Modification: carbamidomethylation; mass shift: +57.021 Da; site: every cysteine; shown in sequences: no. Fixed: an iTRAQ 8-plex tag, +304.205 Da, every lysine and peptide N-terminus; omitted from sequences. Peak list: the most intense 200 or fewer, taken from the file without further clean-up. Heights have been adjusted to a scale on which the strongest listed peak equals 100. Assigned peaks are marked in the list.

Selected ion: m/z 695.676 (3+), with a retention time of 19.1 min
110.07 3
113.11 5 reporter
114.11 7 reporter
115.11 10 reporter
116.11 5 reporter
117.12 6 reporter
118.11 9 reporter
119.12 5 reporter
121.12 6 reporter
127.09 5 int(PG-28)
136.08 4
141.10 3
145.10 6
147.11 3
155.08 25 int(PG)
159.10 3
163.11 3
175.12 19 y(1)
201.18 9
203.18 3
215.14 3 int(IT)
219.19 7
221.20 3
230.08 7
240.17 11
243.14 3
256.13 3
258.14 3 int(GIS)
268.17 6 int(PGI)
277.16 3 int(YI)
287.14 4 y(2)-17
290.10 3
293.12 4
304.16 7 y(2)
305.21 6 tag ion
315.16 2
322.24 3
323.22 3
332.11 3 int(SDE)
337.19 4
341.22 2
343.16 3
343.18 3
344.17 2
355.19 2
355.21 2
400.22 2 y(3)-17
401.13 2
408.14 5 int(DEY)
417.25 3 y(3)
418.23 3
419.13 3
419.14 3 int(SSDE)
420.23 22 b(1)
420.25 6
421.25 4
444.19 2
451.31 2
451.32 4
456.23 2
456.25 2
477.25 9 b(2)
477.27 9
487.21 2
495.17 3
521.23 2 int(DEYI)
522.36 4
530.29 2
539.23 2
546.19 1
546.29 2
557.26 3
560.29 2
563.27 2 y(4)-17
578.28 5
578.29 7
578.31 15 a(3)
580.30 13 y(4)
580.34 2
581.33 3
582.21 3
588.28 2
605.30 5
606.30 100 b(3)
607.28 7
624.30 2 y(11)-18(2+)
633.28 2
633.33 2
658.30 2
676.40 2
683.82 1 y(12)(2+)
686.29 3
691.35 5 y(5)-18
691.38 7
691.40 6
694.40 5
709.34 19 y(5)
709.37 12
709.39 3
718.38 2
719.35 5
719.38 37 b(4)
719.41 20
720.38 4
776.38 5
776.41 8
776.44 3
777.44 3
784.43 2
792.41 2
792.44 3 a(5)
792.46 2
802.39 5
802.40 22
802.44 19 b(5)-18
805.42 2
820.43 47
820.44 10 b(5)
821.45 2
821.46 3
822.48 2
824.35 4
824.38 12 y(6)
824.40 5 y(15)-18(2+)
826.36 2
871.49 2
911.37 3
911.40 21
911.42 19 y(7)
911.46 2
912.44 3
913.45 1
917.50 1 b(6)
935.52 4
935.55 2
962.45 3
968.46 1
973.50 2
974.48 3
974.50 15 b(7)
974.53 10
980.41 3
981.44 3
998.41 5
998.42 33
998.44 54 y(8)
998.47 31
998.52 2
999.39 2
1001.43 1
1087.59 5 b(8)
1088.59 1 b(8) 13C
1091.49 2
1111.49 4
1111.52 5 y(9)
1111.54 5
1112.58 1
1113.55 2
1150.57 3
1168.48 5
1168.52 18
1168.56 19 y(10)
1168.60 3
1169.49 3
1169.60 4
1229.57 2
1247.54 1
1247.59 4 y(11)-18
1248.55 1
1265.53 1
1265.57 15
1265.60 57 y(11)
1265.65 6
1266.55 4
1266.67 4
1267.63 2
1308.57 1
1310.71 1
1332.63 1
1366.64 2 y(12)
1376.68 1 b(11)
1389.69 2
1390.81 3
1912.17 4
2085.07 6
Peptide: DGEITPGISSDEYIER
Estimated confidence: 99%
Modified residues: only the fixed ones; Calculated monoisotopic mass: 2084.0216 Da; Explained intensity: 49%; Backbone bonds with an ion: 15 of 15; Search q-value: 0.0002; Neutral mass: 2084.006 Da; Order not shown by the fragments: none

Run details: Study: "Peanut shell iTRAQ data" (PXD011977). Taxonomy: Arachis hypogaea. Experimental condition: run type: fraction series; material: shell; extract: high-pH reversed-phase peptide fraction; itraq channels: mixed treatment conditions. Proteolytic enzyme: trypsin. Measured on TripleTOF 5600.